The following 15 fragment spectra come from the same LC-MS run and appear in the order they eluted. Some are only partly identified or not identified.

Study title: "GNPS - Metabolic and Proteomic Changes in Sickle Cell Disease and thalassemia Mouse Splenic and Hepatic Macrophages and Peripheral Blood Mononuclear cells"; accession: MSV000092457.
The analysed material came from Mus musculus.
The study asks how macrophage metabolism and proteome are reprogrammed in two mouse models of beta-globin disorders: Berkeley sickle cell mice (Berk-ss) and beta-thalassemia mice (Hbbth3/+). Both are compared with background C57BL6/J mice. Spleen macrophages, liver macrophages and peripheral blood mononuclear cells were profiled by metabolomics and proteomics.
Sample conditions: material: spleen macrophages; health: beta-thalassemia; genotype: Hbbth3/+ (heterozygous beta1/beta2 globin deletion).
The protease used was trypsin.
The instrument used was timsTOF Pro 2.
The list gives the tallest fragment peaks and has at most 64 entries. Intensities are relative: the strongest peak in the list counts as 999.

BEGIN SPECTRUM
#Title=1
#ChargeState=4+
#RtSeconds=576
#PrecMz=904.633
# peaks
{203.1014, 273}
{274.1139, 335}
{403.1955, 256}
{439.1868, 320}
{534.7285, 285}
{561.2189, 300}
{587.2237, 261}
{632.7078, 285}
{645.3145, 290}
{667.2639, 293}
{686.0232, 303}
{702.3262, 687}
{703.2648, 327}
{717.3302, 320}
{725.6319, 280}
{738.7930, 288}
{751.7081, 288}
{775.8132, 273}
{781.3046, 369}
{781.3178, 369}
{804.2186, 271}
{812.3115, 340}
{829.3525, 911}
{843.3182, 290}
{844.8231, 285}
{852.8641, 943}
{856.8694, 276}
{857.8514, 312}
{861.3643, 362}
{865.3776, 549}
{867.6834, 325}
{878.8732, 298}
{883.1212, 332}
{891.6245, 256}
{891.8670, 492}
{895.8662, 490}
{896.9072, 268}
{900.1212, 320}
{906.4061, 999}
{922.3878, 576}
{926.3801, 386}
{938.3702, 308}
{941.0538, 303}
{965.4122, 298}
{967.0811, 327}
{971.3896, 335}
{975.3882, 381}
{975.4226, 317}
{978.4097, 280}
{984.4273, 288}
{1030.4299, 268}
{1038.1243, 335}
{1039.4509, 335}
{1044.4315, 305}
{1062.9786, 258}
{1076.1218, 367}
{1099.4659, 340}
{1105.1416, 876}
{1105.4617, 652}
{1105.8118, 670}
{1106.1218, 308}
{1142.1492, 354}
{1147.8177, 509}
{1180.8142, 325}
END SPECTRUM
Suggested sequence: SSQSNYGQHGSGSSQSSGYGQHGSSSGQTTGFGQ[+0.9840]HR
Confidence: weak
Measured neutral mass: 3614.503 Da
Explained peaks:
1105.14  y_33+++
702.33  y_6
865.38  y_17++
1147.82  b_35+++
781.32  b_16-H2O++
1076.12  y_32+++
971.39  b_9-H2O
1038.12  y_31+++
900.12  precursor-H2O++++
975.42  y_19++
938.37  b_29+++
667.26  b_6
645.31  y_5
856.87  y_17-NH3++
587.22  b_12-NH3++

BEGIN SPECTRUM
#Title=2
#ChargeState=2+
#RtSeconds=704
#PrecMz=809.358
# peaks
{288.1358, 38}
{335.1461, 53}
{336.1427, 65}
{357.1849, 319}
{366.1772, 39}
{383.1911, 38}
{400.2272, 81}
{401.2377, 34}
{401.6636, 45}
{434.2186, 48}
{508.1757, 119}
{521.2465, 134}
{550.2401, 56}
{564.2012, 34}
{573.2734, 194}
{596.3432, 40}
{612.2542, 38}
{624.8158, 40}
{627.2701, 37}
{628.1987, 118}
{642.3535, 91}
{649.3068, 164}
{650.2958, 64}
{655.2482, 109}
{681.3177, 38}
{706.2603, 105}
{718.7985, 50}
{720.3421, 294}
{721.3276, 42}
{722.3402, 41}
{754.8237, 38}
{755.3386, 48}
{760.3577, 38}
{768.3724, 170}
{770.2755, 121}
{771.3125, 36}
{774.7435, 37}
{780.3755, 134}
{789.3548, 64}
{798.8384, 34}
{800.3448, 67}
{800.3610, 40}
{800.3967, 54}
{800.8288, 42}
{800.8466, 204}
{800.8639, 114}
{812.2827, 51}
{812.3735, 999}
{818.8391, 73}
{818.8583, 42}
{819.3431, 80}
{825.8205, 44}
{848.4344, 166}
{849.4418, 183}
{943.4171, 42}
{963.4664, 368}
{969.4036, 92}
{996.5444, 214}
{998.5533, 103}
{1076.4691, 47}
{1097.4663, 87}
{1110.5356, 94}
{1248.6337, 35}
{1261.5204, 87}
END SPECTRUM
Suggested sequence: RAEC[+47.9847]FDKAQSVC[+57.0215]R
Confidence: strong
Calculated mass: 1616.7035 Da
Measured neutral mass: 1616.701 Da
Order taken from the database: R1-E3, C12-R13
Explained peaks:
963.47  y_8
357.18  b_3
720.34  y_6
800.85  precursor-NH3++
848.43  y_7
649.31  y_5
521.25  y_4
770.28  b_6
508.18  b_4
655.25  b_5
1110.54  y_9
969.40  b_8
1097.47  b_9
1261.52  y_10
335.15  y_2
434.22  y_3
800.36  precursor-H2O++

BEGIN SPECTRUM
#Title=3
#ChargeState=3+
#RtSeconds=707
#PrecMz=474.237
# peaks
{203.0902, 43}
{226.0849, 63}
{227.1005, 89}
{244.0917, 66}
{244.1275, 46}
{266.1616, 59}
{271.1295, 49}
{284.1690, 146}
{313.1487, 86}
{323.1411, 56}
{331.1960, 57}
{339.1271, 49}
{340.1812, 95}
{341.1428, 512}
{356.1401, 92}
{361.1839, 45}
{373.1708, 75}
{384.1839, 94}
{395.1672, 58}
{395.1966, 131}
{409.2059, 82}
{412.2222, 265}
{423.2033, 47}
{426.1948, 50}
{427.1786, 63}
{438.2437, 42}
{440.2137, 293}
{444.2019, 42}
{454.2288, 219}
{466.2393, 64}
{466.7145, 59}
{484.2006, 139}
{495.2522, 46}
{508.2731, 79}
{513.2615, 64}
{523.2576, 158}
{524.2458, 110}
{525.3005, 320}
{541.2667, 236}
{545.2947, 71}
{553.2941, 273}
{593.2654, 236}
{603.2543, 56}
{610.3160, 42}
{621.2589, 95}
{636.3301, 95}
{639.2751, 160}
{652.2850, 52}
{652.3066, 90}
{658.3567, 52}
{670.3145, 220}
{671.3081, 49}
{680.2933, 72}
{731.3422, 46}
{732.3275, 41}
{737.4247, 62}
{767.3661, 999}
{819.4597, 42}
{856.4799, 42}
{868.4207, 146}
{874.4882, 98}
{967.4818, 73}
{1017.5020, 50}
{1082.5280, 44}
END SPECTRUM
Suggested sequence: NEPPLTC[+57.0215]PYSLK via the M+2 peak
Confidence: very weak
Measured neutral mass: 1419.689 Da (M+2 peak)
Explained peaks:
767.37  y_6
341.14  b_3
868.42  y_7
384.18  y_6++
313.15  a_3
244.09  b_2
226.08  b_2-H2O
323.14  b_3-H2O
426.19  y_7-NH3++
732.33  internal PLTC[+57.0215]PY

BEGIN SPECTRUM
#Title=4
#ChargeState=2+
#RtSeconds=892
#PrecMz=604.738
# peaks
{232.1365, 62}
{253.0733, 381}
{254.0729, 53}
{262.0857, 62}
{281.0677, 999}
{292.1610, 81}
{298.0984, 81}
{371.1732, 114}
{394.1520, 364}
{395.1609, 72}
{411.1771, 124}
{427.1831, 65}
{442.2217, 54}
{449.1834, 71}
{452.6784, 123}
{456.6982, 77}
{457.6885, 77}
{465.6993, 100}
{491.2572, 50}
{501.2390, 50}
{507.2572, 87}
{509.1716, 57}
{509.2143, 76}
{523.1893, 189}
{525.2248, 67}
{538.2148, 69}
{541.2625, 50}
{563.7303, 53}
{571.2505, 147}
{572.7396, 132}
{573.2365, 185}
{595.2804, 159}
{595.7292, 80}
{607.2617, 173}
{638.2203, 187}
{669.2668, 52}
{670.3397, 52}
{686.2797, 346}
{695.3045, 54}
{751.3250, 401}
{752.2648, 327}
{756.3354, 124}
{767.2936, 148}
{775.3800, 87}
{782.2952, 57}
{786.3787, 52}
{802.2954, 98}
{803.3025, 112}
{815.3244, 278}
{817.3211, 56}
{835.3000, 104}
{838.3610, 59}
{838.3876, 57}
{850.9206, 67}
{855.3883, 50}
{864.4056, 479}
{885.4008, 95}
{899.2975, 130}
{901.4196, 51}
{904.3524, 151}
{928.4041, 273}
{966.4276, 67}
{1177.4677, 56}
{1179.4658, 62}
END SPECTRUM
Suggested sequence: C[+39.9949]HLEDNM[+15.9949]YK
Confidence: moderate
Measured neutral mass: 1207.461 Da
Explained peaks:
281.07  b_2
864.41  y_7-CH4SO
751.33  y_6-CH4SO
253.07  a_2
394.15  b_3
686.28  y_5
752.26  b_6
815.32  y_6
928.40  y_7
523.19  b_4
638.22  b_5
573.24  precursor-CH4SO++ isotope
571.25  y_4
572.74  precursor-CH4SO++
899.30  b_7
835.30  b_7-CH4SO
507.26  y_4-CH4SO
595.73  precursor-H2O++
262.09  internal NM[+15.9949]

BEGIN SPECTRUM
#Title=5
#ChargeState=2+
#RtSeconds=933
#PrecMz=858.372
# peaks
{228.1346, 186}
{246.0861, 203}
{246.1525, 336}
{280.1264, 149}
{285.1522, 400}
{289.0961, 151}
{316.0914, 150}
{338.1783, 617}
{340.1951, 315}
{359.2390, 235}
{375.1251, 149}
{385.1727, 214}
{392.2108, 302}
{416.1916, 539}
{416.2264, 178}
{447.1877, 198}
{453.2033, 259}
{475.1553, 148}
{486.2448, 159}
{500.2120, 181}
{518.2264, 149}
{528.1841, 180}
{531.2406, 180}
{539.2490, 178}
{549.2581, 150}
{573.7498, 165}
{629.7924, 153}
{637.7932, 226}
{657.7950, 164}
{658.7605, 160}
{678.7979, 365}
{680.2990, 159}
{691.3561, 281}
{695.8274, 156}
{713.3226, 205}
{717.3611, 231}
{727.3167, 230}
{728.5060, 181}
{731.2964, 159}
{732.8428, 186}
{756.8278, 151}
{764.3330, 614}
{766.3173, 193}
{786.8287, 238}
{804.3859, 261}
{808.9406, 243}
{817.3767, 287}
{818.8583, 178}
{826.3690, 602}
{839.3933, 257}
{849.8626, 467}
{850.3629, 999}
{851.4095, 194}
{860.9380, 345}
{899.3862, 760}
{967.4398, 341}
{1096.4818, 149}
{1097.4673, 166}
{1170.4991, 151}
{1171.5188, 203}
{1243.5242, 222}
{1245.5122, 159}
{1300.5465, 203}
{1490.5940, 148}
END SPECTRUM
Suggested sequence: STGGGLM[+15.9949]EEM[+31.9898]NAMLAR
Confidence: very weak
Lower-ranked matches: STGGGLM[+15.9949]EEMNAM[+31.9898]LAR [very weak]
The site of the modification is ambiguous.
Measured neutral mass: 1714.729 Da
Explained peaks (best match):
764.33  y_14++
826.37  precursor-CH4SO++
849.86  precursor-NH3++
678.80  y_11++
967.44  y_8
246.15  y_2
359.24  y_3
727.32  y_13-NH3++
1243.52  y_10
731.30  b_8-H2O
1096.48  y_9

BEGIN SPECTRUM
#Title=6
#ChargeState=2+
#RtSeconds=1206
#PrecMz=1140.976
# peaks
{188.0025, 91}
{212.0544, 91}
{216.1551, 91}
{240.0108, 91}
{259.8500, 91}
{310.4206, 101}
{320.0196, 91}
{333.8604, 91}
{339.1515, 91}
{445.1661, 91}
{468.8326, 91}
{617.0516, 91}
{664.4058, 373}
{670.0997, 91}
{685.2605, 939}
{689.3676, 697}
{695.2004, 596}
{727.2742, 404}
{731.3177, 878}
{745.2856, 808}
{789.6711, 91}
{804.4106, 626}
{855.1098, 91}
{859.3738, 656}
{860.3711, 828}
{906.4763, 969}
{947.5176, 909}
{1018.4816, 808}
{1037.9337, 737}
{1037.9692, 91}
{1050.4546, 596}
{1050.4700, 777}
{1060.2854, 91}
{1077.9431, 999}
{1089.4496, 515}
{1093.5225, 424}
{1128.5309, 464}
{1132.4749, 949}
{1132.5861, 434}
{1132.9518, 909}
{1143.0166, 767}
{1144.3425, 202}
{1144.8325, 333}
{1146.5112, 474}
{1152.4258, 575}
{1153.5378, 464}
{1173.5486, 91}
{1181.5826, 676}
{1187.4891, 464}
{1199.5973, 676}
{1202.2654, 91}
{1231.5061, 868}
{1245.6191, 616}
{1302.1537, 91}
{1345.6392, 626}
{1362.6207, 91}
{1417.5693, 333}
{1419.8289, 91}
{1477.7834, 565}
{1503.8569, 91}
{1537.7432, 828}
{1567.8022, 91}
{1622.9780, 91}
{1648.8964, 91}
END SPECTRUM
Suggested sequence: Q[-17.0265]PKDC[+57.0215]DFLEDGEERNC[+57.0215]TGK
Confidence: very weak
Measured neutral mass: 2279.937 Da
Explained peaks:
1132.47  precursor-NH3++
1231.51  b_10
1050.47  y_9
727.27  b_6
1417.57  b_12

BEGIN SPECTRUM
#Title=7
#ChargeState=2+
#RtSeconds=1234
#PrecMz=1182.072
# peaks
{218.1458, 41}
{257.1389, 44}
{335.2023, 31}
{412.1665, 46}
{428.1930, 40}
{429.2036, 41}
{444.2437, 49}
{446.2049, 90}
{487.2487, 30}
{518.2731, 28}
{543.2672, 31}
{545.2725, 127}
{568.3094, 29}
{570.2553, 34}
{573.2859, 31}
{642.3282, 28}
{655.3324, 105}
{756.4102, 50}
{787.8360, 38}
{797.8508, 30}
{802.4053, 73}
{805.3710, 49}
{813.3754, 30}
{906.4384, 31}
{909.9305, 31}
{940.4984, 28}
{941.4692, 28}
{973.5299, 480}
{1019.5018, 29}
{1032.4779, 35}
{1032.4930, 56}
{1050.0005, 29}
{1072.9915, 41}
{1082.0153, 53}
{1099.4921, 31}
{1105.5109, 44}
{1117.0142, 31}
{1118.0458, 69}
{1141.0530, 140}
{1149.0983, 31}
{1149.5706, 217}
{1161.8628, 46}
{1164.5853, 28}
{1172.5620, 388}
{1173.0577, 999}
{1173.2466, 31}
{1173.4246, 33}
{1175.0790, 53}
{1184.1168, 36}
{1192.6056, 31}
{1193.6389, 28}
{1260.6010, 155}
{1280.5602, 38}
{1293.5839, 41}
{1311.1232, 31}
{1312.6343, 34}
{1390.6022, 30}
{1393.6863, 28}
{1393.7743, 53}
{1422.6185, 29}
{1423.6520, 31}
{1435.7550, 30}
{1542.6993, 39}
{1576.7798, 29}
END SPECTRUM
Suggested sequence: QAVM[+15.9949]VPLGQ[+0.9840]HSEEHFPNPEAK via the M+1 peak
Confidence: moderate
Lower-ranked matches: QAVM[+15.9949]VPLGQHSEEHFPNPEAK via the M+2 peak [very weak]
The extra dalton could be deamidation or an isotope peak.
Measured neutral mass: 2362.129 Da (M+1 peak)
Explained peaks (best match):
1173.06  precursor-NH3++
1172.56  precursor-H2O++
545.27  b_5
655.33  y_6
446.20  b_4
802.41  y_7
1082.02  y_19++
444.24  y_4
218.15  y_2
1072.99  b_19++
428.19  b_4-H2O
1542.70  b_14-H2O
1032.48  y_18++
1099.49  b_20-H2O++
1423.65  b_13
642.33  b_6
941.47  b_9

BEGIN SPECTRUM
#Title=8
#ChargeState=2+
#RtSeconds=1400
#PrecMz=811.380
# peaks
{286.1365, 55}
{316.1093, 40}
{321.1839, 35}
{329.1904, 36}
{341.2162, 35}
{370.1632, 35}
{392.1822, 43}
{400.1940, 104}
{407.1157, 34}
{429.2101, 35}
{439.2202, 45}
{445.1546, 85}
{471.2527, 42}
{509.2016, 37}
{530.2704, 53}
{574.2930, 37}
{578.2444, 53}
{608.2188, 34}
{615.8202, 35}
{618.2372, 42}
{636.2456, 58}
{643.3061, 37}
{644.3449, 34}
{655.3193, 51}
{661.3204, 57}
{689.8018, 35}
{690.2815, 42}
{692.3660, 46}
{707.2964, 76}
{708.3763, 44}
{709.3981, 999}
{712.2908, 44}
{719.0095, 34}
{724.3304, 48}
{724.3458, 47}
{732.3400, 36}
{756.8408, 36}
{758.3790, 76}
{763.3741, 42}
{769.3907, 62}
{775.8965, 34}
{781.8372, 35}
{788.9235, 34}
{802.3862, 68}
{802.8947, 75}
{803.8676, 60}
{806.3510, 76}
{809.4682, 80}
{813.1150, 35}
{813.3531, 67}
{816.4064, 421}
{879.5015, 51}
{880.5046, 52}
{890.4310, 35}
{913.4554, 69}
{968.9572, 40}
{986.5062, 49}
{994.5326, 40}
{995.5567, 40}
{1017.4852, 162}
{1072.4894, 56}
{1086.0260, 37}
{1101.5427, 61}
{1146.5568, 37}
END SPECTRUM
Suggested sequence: VYEEDAVP[+15.9949]GLTPC[+57.0215]R
Confidence: very weak
Measured neutral mass: 1620.745 Da
Explained peaks:
816.41  y_7
400.19  y_7-NH3++
445.15  internal EEDA
707.30  b_6
806.35  b_7
802.89  precursor-H2O++ isotope
802.39  precursor-H2O++
1101.54  y_10
636.25  b_5
986.51  y_9
392.18  b_3
618.24  b_5-H2O

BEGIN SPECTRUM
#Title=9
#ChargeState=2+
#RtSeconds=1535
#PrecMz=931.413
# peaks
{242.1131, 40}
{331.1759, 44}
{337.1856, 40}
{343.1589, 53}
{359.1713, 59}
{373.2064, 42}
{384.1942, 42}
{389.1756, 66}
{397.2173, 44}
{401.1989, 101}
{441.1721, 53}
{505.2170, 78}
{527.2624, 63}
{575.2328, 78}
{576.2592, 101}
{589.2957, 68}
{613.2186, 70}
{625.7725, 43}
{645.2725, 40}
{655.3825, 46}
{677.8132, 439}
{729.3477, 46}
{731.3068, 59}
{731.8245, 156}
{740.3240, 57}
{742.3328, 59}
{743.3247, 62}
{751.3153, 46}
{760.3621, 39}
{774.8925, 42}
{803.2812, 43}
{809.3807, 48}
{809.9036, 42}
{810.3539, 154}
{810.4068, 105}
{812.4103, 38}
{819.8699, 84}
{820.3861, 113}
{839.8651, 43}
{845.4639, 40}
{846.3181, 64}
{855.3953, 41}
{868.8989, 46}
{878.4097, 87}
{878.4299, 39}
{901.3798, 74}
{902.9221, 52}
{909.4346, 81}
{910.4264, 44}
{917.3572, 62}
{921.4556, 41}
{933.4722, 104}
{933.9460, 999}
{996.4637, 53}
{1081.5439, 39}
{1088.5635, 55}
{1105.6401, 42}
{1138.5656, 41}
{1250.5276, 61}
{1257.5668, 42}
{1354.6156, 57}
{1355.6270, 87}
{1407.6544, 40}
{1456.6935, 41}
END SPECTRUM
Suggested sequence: AISEPNFSVAYANM[+31.9898]C[+57.0215]R
Confidence: very weak
Measured neutral mass: 1860.811 Da
Explained peaks:
401.20  b_4
846.32  y_6
917.36  y_7
1250.53  y_10
731.31  y_12++
742.33  b_7-NH3
625.77  y_10++
373.21  a_4

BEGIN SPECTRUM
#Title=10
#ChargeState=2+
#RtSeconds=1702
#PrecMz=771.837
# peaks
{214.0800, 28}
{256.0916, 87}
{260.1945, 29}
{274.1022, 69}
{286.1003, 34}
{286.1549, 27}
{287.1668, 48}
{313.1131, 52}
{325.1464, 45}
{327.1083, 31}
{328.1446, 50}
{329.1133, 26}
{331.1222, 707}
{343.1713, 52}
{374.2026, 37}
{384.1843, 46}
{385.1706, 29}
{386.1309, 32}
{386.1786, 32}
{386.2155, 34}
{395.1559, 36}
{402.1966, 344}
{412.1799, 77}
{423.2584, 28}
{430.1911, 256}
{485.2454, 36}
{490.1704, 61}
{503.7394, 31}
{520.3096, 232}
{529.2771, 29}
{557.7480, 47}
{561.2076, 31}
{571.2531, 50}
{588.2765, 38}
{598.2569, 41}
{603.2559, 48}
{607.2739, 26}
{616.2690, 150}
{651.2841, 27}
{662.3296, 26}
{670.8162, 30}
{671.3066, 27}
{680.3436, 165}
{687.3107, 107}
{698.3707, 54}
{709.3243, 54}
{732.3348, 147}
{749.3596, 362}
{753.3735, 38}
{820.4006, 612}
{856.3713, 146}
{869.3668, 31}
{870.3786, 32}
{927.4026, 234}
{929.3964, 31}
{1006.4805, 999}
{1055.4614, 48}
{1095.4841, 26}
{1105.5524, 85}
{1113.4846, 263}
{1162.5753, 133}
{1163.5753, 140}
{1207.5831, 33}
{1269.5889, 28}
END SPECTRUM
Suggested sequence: DSAGVWAC[+57.0215]C[+57.0215]P[+15.9949]YLK
Confidence: weak
Measured neutral mass: 1541.659 Da
Explained peaks:
331.12  b_4
402.20  a_5
1113.48  y_8
430.19  b_5
927.40  y_7
616.27  b_6
856.37  y_6
687.31  b_7
256.09  b_3-H2O
412.18  b_5-H2O
274.10  b_3
313.11  b_4-H2O
598.26  b_6-H2O
588.28  a_6
670.82  y_11++
260.19  y_2
423.26  y_3
1269.59  y_10

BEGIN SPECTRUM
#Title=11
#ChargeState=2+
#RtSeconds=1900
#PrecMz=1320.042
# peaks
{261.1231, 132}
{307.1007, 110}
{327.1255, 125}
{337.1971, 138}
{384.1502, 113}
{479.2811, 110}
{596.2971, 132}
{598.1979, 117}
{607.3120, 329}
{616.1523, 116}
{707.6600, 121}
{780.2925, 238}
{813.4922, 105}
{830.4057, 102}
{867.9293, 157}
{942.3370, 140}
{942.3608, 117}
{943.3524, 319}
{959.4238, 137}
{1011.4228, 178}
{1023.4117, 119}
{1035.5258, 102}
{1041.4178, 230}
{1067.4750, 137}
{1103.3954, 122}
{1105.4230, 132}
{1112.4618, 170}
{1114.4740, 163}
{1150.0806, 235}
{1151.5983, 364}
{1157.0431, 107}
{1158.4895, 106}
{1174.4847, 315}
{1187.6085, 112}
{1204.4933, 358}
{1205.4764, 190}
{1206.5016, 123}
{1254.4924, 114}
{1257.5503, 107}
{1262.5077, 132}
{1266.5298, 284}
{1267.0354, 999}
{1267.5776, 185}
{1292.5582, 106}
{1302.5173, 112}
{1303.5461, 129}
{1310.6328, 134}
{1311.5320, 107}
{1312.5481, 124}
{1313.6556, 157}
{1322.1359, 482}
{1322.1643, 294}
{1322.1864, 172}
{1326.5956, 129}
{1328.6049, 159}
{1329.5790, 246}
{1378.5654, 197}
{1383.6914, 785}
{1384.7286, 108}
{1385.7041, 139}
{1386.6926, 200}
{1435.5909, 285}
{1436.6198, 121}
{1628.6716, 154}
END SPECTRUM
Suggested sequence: unidentified
Measured neutral mass: 2638.069 Da

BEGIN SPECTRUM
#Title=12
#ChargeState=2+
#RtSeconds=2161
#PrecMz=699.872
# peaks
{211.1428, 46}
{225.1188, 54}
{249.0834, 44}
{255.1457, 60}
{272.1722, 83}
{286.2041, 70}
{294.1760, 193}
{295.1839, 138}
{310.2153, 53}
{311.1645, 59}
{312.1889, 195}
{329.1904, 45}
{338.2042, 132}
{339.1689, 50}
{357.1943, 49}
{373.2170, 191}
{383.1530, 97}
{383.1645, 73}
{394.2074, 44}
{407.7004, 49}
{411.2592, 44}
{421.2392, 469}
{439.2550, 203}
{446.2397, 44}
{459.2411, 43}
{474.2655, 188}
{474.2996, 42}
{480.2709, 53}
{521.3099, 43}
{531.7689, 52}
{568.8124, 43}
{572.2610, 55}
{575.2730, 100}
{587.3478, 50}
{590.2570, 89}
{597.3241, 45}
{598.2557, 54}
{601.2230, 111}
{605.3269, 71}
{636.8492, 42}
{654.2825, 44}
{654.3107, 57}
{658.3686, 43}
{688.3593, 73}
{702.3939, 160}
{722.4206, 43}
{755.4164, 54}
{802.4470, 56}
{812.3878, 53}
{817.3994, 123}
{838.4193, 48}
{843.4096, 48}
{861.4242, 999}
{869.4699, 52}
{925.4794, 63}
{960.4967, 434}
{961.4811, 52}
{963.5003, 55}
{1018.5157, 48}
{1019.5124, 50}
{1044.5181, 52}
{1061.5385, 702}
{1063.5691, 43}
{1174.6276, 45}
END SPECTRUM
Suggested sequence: [+27.9949]-VPITVC[+57.0215]NLTTPR
Confidence: strong
Calculated mass: 1397.7337 Da
Measured neutral mass: 1397.729 Da
Order taken from the database: V1-P2, C6-N7, P11-R12
Explained peaks:
861.42  y_7
1061.54  y_9
421.24  b_4-H2O
960.50  y_8
439.26  b_4
312.19  internal PIT
373.22  y_3
474.27  y_4
338.20  b_3
272.17  y_2
925.48  b_8
255.15  y_2-NH3
310.22  a_3
812.39  b_7
1044.52  y_9-NH3
587.35  y_5
843.41  y_7-H2O
211.14  internal PI
1174.63  y_10
411.26  a_4

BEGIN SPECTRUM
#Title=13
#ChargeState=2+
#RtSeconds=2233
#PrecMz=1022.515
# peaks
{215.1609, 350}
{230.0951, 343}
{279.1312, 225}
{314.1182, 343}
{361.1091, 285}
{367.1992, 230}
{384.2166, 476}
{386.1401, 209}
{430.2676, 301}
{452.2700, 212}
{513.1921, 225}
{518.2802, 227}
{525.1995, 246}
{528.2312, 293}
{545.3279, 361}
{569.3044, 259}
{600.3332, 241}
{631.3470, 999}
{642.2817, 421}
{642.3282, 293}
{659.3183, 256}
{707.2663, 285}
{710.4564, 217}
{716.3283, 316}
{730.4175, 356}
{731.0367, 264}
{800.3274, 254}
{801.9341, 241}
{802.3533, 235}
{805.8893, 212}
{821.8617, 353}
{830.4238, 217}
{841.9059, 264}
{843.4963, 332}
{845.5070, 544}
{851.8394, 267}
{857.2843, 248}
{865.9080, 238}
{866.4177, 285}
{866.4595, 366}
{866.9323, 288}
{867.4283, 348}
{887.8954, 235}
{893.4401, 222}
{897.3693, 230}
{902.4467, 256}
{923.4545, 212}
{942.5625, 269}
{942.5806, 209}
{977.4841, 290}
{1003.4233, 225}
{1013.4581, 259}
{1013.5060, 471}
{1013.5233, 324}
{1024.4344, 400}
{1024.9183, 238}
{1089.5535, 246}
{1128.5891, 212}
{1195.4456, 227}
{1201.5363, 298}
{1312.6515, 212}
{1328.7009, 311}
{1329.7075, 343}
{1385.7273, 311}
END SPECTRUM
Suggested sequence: QLAAGW[+31.9898]GPC[+57.0215]EVLVSNALAR
Confidence: weak
Measured neutral mass: 2043.015 Da
Explained peaks:
631.35  y_6
384.22  b_4
1013.51  precursor-H2O++
642.28  b_6-NH3
730.42  y_7
1329.71  y_12 isotope
843.50  y_8
716.33  b_7
1328.70  y_12
1385.73  y_13
1201.54  b_11
866.42  y_16++
659.32  b_6
367.20  b_4-NH3
893.44  y_17-NH3++
942.58  y_9

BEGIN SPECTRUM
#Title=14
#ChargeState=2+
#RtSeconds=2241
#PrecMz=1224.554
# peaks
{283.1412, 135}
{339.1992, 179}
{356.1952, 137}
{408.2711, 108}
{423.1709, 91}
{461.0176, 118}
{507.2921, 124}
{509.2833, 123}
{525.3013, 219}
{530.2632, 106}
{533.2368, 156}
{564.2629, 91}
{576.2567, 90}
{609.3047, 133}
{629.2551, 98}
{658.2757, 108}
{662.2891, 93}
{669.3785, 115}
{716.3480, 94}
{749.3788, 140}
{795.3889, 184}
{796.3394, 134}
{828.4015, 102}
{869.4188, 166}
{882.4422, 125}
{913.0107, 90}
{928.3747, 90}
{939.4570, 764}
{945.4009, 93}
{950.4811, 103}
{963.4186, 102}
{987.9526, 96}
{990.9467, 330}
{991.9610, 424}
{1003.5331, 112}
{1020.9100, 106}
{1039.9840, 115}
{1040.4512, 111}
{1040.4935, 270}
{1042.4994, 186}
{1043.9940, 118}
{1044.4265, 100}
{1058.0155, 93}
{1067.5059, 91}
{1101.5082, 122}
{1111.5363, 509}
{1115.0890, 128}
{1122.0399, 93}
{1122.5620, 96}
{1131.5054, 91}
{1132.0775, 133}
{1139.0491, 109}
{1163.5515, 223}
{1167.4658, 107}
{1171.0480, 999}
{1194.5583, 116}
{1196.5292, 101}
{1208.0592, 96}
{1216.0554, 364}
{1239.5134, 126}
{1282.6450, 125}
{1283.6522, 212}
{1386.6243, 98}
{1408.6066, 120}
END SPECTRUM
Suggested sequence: VSC[+57.0215]LGVTDDGM[+31.9898]AVATGSWDSFLK
Confidence: very weak
Measured neutral mass: 2447.093 Da
Explained peaks:
939.46  y_8
1111.54  y_10
1216.06  precursor-NH3++
1040.49  y_9
1042.50  y_20-H2O++
882.44  y_7
1408.61  b_14
1167.47  b_11
1131.51  y_21++

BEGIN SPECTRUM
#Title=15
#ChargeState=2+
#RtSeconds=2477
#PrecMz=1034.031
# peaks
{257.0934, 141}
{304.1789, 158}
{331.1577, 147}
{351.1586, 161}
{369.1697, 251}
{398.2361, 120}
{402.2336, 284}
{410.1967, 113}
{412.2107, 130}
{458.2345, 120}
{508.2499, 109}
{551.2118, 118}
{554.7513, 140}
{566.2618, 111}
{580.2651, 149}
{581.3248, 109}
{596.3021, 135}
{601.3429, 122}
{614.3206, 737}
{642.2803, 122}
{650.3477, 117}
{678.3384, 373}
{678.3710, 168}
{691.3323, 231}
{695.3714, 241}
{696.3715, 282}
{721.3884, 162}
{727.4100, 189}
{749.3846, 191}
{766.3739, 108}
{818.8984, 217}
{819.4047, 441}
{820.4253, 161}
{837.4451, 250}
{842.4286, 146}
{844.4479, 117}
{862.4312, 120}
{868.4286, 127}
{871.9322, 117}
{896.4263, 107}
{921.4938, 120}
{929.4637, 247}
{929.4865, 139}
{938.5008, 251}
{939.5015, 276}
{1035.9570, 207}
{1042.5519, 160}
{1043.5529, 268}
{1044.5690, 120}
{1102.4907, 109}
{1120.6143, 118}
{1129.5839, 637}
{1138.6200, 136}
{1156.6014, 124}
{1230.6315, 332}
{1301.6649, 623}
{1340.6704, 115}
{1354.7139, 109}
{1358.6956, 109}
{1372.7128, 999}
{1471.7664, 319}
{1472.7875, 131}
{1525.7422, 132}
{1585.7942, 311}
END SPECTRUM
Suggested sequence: DGT[-18.0106]ILNVAATSISDLPVDQR
Confidence: weak
Lower-ranked matches: D[-18.0106]GTILNVAATSISDLPVDQR [weak]
The site of the modification is ambiguous.
Measured neutral mass: 2066.047 Da
Explained peaks (best match):
1372.71  y_13
614.32  y_5
1129.58  y_10
1301.66  y_12
678.34  b_7-NH3
1230.63  y_11
1471.77  y_14
1585.79  y_15
939.50  y_18-NH3++
369.17  b_4
938.50  b_10
837.45  b_9
929.46  y_8
695.37  b_7
749.38  b_8-NH3
727.41  y_6
820.43  b_9-NH3
1042.55  y_9
842.43  y_7
1138.62  b_12
596.30  b_6
398.24  internal LNVA
1120.61  b_12-H2O
1340.67  b_14
1354.71  y_13-H2O